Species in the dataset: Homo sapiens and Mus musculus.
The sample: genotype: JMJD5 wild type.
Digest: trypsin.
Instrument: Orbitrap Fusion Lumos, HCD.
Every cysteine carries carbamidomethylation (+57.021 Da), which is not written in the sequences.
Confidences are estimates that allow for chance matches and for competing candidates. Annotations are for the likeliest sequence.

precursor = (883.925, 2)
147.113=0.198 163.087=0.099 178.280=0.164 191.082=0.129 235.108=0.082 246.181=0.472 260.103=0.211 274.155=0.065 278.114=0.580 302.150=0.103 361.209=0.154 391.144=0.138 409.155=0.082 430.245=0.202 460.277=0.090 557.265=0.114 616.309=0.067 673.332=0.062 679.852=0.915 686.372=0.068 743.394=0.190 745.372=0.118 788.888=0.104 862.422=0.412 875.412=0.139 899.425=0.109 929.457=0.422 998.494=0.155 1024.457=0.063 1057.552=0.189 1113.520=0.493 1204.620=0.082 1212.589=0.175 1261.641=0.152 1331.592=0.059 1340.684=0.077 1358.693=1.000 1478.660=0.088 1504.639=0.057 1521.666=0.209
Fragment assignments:
y1: 147.113
y2: 246.181
y3: 361.209
y4: 460.277
y6: 686.372
y7: 743.394
y9: 929.457
y10: 1057.552
y11: 1204.620
y12: 1261.641
y13: 1358.693
y13++: 679.852
y14++: 745.372
y15++: 788.888
b1: 191.082
b2: 278.114
b3: 409.155
b9: 1024.457
b14: 1521.666
y13-H2O: 1340.684
b2-H2O: 260.103
b3-H2O: 391.144
b14-NH3: 1504.639
a1: 163.087
precursor-NH3++: 875.412
int PGF: 302.150
int PGFK: 430.245
int PGFKGE: 616.309
Putative peptide: [Carbamyl]-FSMPGFKGEGPEVDVK (85%)
PTMs: carbamylation on the N-terminus
Calculated mass: 1765.8345 Da
Share of listed intensity explained: 76%
Bonds covered: 13 of 15
Protein's organism: Homo sapiens